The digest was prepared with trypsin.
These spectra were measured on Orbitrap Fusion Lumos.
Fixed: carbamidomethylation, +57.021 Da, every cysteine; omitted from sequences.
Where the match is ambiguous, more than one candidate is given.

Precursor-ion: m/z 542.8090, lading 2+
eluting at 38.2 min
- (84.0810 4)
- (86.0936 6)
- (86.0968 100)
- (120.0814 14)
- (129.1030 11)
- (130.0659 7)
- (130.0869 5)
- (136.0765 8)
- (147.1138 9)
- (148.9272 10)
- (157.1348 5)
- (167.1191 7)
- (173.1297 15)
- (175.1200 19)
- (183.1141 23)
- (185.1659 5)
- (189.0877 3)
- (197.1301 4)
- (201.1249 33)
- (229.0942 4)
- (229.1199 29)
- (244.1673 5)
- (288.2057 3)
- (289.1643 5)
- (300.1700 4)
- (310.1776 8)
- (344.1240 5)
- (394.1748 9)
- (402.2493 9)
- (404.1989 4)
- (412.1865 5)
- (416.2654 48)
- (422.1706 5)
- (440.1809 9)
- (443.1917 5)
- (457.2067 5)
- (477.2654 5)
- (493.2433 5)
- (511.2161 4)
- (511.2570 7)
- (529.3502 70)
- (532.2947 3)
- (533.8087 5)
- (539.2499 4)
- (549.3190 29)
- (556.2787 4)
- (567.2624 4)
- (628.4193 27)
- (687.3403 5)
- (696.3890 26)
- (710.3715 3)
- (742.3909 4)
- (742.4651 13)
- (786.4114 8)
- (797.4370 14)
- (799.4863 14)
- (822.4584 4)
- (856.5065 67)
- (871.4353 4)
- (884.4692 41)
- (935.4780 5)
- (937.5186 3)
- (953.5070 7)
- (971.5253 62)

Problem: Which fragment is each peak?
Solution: 175.1200 [y1+ +R], 288.2057 [y2+ +L], 416.2654 [y4+ +GA], 529.3502 [y5+ +L], 628.4193 [y6+ +V], 742.4651 [y7+ +N], 799.4863 [y8+ +G], 856.5065 [y9+ +G], 229.1199 [b2+ +LD], 457.2067 [b5+ +GGN], 556.2787 [b6+ +V], 477.2654 [y10-H2O++], 440.1809 [b5-NH3+], 539.2499 [b6-NH3+], 201.1249 [a2+], 533.8087 [precursor-H2O++], 229.0942 [int. GGN], 344.1240 [int. DGGN], 86.0968 [Imm-L/I]

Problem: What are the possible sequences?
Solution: LDGGNVLGALR, near certain, 99%
Likely also present: LSSTFFLNR (2+, m/z 542.79): 289.1643 [y2+], 402.2493 [y3+], 549.3190 [y4+], 696.3890 [y5+], 797.4370 [y6+], 884.4692 [y7+]